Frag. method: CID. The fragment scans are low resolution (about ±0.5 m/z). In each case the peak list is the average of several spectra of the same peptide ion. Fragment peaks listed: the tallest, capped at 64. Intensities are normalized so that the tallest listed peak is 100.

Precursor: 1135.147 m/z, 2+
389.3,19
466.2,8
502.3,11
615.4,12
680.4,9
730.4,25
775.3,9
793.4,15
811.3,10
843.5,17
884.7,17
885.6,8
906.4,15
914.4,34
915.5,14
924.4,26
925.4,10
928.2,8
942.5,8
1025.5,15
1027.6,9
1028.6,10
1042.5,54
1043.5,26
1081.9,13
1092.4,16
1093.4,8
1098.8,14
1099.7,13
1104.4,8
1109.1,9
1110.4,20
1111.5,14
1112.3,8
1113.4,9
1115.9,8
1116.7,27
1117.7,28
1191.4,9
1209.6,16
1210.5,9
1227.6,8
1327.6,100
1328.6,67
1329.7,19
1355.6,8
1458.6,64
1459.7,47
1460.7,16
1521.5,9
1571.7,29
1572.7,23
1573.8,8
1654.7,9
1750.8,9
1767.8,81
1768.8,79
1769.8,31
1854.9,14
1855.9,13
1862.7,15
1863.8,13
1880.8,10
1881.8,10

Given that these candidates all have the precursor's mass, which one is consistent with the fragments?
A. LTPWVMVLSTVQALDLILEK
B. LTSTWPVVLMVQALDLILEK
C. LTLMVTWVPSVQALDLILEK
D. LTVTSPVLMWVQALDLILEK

Answer: D

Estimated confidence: 0.99
Assigned peaks: 1327.6 (y11+), 1767.8 (y15+ or b16+), 1328.6 (y11+ 13C), 1458.6 (y12+), 1042.5 (y9+), 1459.7 (y12+ 13C), 914.4 (y8+), 1571.7 (y13+), 1043.5 (y9+ 13C), 924.4 (b9-H2O+), 730.4 (y6+), 1572.7 (y13+ 13C), 1110.4 (b10-H2O+), 389.3 (y3+), 843.5 (y7+), 884.7 (y15++), 1209.6 (b11-H2O+), 793.4 (b8-H2O+), 1025.5 (y9-NH3+), 915.5 (y8+ 13C), 1854.9 (y16+), 1111.5 (b10-H2O+ 13C), 1855.9 (y16+ 13C), 615.4 (y5+), 502.3 (y4+ or b5+), 925.4 (b9-H2O+ 13C), 1880.8 (b17+), 811.3 (b8+), 1881.8 (b17+ 13C), 1654.7 (b15+), 1210.5 (b11-H2O+ 13C), 680.4 (b7-H2O+), 1750.8 (b16-NH3+ or y15-NH3+), 1227.6 (b11+), 942.5 (b9+), 1355.6 (b12+), 928.2 (y16++)